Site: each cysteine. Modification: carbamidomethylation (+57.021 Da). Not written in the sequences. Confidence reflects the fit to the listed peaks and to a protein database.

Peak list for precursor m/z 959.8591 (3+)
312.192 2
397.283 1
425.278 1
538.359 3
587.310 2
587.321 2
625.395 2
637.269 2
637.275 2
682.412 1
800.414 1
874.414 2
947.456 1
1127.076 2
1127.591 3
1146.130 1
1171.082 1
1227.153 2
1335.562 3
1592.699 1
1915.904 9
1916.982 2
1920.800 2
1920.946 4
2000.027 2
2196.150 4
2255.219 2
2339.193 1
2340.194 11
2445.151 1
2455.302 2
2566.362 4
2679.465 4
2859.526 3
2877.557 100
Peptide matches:
#1 TPLIISGPVPQGDRQEFDVLKPSIDR [0.90]
Precursor error: +5.5 ppm
Intensity explained: 76%
Bonds covered: 8 of 25
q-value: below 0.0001
Protein's organism: Chryseobacterium nematophagum
Precursor neutral mass: 2876.555 Da
Ions assigned: 2877.557 -> precursor | 2340.194 -> y21 | 2196.150 -> y19 | 2566.362 -> y23 | 2679.465 -> y24 | 538.359 -> b5 | 1227.153 -> y22²⁺ | 312.192 -> b3 | 2000.027 -> y17 | 625.395 -> b6 | 1127.076 -> y20²⁺ | 587.310 -> y5 | 397.283 -> a4 | 682.412 -> b7 | 425.278 -> b4 | 1146.130 -> b21²⁺

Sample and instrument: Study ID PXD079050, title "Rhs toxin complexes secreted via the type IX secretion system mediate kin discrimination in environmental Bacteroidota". Source species: Chryseobacterium nematophagum. The sample: material: culture supernatant (secreted proteins); time: overnight culture; extract: TCA precipitation. Proteolytic enzyme: trypsin. Note that the instrument was timsTOF HT.